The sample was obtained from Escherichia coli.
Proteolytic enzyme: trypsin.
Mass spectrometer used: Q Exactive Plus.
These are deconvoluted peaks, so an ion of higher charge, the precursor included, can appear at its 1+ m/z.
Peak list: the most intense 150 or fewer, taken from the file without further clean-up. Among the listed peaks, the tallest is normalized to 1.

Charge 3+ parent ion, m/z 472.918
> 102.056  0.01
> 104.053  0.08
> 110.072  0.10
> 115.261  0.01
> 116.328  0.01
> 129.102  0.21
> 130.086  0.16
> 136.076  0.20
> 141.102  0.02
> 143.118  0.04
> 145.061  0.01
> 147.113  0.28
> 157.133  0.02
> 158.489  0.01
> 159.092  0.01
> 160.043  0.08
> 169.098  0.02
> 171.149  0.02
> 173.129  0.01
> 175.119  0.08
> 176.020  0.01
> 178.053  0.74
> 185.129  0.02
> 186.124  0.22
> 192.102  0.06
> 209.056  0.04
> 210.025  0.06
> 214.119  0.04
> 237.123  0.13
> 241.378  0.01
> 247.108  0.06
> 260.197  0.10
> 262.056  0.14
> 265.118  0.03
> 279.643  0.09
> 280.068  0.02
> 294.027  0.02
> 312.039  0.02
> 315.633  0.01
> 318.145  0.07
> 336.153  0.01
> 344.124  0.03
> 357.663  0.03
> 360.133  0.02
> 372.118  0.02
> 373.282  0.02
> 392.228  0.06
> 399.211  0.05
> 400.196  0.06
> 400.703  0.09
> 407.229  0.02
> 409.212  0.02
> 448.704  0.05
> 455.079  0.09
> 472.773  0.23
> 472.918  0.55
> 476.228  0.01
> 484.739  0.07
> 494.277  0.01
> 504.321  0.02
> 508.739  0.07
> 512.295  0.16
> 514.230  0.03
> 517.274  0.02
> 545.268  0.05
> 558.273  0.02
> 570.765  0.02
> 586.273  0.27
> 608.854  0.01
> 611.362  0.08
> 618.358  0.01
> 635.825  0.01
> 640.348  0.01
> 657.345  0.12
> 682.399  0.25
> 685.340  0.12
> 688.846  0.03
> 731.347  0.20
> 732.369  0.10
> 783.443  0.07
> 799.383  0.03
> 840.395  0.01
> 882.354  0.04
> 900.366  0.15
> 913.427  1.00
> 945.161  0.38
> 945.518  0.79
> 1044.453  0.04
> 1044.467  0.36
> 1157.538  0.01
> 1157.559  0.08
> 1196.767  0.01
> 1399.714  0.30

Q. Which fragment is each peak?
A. y1 = 147.11, y2 = 260.20, y3 = 373.28, y4 = 504.32, y5 = 618.36, y10++ = 640.35, b4 = 586.27, b5 = 685.34, b6 = 799.38, b6++ = 400.20, b7 = 913.43, b8 = 1044.47, b9 = 1157.56, b10++ = 635.83, y1-H2O = 129.10, y1-NH3 = 130.09, b7-NH3++ = 448.70, b8-NH3++ = 514.23, b9-NH3++ = 570.77, a5 = 657.35, p+++ = 472.92, int(NNM) = 360.13, imm E = 102.06, imm M = 104.05, imm H = 110.07, imm Y = 136.08

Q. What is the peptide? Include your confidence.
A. HRYEVNNMLLK, 99%

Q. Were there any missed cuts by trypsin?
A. 1 altogether: after R2.

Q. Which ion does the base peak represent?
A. m/z 913.427: b7, the first 7 residues (HRYEVNN), charge 1+.